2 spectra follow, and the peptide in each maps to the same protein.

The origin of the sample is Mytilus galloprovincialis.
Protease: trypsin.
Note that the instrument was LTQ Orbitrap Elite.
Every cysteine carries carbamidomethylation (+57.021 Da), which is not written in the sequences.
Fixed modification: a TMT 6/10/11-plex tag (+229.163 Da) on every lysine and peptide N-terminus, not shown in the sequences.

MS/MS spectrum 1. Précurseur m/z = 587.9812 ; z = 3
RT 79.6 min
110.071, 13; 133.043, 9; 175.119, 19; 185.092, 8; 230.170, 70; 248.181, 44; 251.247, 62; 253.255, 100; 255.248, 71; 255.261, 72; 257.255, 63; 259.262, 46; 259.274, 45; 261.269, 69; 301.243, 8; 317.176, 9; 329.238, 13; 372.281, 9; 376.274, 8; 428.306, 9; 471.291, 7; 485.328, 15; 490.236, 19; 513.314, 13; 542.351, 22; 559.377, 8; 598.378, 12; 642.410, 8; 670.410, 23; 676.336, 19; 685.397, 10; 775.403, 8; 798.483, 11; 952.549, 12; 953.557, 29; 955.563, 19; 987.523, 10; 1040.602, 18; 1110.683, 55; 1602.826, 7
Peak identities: 175.119 (y1), 230.170 (intact tag), 301.243 (a1), 329.238 (b1), 428.306 (b2), 485.328 (b3), 490.236 (y5), 542.351 (b4), 642.410 (a5), 670.410 (b5), 676.336 (y7), 775.403 (y8), 987.523 (b8)
Assignment: VVGGQTTDVSVGGNSR
Assignment confidence: very strong
Other possibilities: none

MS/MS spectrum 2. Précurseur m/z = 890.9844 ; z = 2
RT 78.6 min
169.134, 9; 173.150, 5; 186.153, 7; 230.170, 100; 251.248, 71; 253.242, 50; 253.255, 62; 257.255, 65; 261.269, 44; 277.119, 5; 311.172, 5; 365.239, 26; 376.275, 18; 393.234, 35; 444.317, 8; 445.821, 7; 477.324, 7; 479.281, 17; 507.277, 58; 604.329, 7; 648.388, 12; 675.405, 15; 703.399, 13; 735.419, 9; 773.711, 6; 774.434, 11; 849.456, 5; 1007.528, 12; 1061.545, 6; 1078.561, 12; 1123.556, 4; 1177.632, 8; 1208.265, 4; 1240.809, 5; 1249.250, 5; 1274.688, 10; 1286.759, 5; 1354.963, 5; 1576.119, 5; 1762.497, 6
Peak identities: 230.170 (intact tag), 311.172 (NPV internal), 365.239 (a1), 376.275 (y1), 393.234 (b1), 477.324 (y2), 479.281 (a2), 507.277 (b2), 604.329 (b3), 648.388 (y4), 675.405 (a4), 703.399 (b4), 735.419 (y5), 774.434 (b5), 849.456 (y6), 1007.528 (y8), 1061.545 (y9-NH3), 1078.561 (y9), 1177.632 (y10), 1274.688 (y11)
Assignment: YNPVAGTNSGNTK
Assignment confidence: very strong
Other possibilities: none

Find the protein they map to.
Hemicentin (MGAL_10B047027, A0A8B6FU41).